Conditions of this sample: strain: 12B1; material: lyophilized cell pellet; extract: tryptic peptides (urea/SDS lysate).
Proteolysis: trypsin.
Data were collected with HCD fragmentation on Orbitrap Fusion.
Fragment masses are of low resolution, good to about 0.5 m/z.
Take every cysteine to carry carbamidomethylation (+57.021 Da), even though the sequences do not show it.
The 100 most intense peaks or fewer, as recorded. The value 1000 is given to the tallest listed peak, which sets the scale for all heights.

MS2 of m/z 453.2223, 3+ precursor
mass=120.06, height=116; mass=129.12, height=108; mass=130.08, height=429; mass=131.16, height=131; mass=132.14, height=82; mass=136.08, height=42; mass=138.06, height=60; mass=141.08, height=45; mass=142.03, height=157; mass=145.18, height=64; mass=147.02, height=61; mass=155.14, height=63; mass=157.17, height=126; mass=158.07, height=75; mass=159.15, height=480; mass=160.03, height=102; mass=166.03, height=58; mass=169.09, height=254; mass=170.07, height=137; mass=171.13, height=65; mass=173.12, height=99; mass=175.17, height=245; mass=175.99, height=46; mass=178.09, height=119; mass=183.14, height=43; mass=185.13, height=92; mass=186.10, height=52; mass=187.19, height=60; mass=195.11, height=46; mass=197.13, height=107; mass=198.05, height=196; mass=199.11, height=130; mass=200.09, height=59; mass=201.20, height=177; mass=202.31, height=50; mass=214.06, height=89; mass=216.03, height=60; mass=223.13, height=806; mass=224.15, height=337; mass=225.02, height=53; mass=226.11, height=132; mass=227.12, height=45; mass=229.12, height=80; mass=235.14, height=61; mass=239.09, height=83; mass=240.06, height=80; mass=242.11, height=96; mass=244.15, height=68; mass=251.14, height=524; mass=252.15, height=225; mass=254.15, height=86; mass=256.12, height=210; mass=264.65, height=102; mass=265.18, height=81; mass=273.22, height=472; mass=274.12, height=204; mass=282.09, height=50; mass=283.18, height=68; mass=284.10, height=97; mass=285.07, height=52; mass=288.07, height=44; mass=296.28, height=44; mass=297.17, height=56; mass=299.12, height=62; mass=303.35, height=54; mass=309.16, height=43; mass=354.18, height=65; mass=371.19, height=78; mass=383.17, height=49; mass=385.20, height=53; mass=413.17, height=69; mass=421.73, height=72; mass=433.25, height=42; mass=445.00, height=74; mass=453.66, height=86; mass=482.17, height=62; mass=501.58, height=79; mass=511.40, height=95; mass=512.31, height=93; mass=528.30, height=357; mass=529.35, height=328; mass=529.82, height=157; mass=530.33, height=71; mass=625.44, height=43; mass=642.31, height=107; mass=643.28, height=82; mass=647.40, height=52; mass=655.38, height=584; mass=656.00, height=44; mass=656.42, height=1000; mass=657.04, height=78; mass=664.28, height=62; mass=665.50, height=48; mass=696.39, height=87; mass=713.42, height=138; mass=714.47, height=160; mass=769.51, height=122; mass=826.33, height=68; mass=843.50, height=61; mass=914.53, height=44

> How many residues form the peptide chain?
Residue count: 12.

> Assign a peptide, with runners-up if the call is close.
NWGSAEANPQKR
ID confidence: very strong, 99%

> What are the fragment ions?
mz,ion
175.17,y1 +R
303.35,y2 +K
528.30,y4 +PQ
264.65,y4++
642.31,y5 +N
713.42,y6 +A
421.73,y7++ +E
223.13,b4++
157.17,y1-H2O
511.40,y4-NH3
284.10,b2-NH3
273.22,a2
159.15,imm. W